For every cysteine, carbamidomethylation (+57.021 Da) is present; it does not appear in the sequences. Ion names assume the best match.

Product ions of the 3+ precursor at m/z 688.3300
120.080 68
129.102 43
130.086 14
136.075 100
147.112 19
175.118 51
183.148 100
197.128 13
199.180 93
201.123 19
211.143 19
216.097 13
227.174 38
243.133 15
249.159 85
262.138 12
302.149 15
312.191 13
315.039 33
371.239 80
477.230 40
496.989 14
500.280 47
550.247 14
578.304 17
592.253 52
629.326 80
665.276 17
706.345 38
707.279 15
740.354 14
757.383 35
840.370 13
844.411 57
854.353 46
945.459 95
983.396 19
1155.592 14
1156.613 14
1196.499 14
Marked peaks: 136.075 -> immonium Y | 175.118 -> y1 | 183.148 -> int. PI-CO | 197.128 -> int. PV | 211.143 -> int. PI | 216.097 -> int. SQ | 243.133 -> int. LE | 249.159 -> a2 | 312.191 -> int. PIT | 371.239 -> y3 | 500.280 -> y4 | 550.247 -> b5 | 578.304 -> y10²⁺ | 629.326 -> y5 | 665.276 -> b6 | 740.354 -> y6-NH3 | 757.383 -> y6 | 844.411 -> y7 | 945.459 -> y8 | 1155.592 -> y10
Proposed sequence: YIDSADLEPITSQEEPVR as its M+1 isotope - strong, 90%
Modifications: none; Elemental formula: C89H140N22O34; Calculated mass: 2060.9902 Da; Bond coverage: 10 of 17; Protein match: CTP synthase 1 (CTPS1, P17812); Taxon: Homo sapiens; Neutral mass: 2061.968 Da (M+1 peak)

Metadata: The biological material was derived from Homo sapiens. The enzyme used for digestion was trypsin. The spectra were recorded with HCD fragmentation.